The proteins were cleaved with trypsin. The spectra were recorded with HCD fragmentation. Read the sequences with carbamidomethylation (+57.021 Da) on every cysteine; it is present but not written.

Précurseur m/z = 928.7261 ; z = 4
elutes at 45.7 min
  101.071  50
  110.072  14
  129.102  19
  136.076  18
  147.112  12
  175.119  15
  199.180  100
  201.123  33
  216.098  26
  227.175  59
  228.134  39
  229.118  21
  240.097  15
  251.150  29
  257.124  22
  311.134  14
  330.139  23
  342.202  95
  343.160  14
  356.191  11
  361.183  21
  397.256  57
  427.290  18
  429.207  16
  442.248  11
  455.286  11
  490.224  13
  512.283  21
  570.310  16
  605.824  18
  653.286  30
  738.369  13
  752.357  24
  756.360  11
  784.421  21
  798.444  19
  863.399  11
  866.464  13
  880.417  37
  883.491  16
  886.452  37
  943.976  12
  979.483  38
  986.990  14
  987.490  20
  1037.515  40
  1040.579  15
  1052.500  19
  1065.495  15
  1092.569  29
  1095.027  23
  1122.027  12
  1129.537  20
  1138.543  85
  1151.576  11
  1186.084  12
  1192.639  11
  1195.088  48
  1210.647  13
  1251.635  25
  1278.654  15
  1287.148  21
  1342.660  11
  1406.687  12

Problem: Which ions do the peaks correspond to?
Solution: y1 (147.112), y3 (397.256), y4 (512.283), y7 (798.444), y9 (1040.579), y15^2 (886.452), y17^2 (986.990), y18^2 (1037.515), y19^2 (1095.027), y20^2 (1138.543), y21^2 (1195.088), y22^2 (1251.635), y23^2 (1287.148), b2 (227.175), b3 (342.202), b4 (455.286), b7 (784.421), b8 (883.491), b11 (1210.647), b31^3 (1151.576), y1-H2O (129.102), y20-H2O^2 (1129.537), y21-H2O^2 (1186.084), y24-NH3^2 (1342.660), y25-NH3^2 (1406.687), b8-NH3 (866.464), b11-H2O (1192.639), a2 (199.180), a4 (427.290), internal LS (201.123), internal SQ (216.098), internal IN (228.134), internal LD (229.118), internal HL (251.150), internal QQ (257.124), internal NSQ (330.139), internal DIN (343.160), internal QVQ (356.191), internal NSQV (429.207), imm(Q) (101.071), imm(H) (110.072), imm(Y) (136.076), y17^2 isotope (987.490)

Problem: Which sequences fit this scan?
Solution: ILDINSQVQQALLSDTSNPAYREDIEASKDHLK (99%)

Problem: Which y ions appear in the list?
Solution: y1, y3, y4, y7, y9, y15, y17, y18, y19, y20, y21, y22 and y23.

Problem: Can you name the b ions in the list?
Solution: b2, b3, b4, b7, b8, b11 and b31.

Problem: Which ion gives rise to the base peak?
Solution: The ion a2 gives the peak at m/z 199.180; it corresponds to the first 2 residues (IL), charge 1+, minus CO.